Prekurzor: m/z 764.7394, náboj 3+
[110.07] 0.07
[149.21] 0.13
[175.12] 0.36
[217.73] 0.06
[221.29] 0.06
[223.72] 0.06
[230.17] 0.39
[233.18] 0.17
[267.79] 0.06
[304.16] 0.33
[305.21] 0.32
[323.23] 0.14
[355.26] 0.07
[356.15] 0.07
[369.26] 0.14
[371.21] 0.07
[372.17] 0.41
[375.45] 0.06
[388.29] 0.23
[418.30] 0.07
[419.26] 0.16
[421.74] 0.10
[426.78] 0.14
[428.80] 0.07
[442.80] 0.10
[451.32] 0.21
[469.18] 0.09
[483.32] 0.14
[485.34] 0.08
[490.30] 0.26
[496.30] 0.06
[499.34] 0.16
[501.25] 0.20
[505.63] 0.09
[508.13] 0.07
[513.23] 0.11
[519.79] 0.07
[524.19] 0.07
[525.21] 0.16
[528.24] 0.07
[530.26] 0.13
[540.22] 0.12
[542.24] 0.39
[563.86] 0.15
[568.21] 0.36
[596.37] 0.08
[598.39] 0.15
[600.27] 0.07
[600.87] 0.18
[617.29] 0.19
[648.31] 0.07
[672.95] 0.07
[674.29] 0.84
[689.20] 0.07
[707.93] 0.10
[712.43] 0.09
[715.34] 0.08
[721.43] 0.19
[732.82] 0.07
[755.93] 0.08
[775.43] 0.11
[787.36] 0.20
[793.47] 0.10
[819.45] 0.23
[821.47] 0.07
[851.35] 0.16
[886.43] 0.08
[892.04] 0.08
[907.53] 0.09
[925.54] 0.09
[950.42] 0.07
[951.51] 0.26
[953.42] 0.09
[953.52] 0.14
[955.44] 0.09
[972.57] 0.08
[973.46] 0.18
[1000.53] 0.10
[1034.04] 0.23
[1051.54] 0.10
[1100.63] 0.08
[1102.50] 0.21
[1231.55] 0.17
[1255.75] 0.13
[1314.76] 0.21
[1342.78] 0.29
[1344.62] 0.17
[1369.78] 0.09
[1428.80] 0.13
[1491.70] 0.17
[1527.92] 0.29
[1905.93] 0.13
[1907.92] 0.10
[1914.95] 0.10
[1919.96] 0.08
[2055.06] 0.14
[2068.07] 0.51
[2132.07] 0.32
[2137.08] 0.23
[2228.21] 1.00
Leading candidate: [+304.2071]-K[+304.2071]FLEESVSM[+15.9949]SPEER
Assignment confidence: almost certain
Modifications: a TMTpro tag on the N-terminus, a TMTpro tag on K1 and oxidation on M9
Calculated mass: 2291.1964 Da
Intensity explained: 25%
Neutral mass: 2291.196 Da
Peak labels:
mz,ion
175.12,y1
304.16,y2
530.26,y4
617.29,y5
851.35,y7
950.42,y8
369.26,b1²⁺
442.80,b2²⁺
499.34,b3²⁺
563.86,b4²⁺
1255.75,b5
1342.78,b6
721.43,b7²⁺
513.23,y4-NH3
787.36,y7-CH4SO
973.46,y9-CH4SO
1102.50,y10-CH4SO
1231.55,y11-CH4SO
1344.62,y12-CH4SO
1491.70,y13-CH4SO
712.43,b7-H2O²⁺
755.93,b8-H2O²⁺
305.21,intact tag

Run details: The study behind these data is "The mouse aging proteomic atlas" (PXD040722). Taxon: Mus musculus. Conditions of this sample: strain: C57BL/6J; genotype: wild type; mixed in run: ages 6, 15, 24 and 30 months. Proteins were proteolysed with trypsin. The instrument was Orbitrap Fusion Lumos.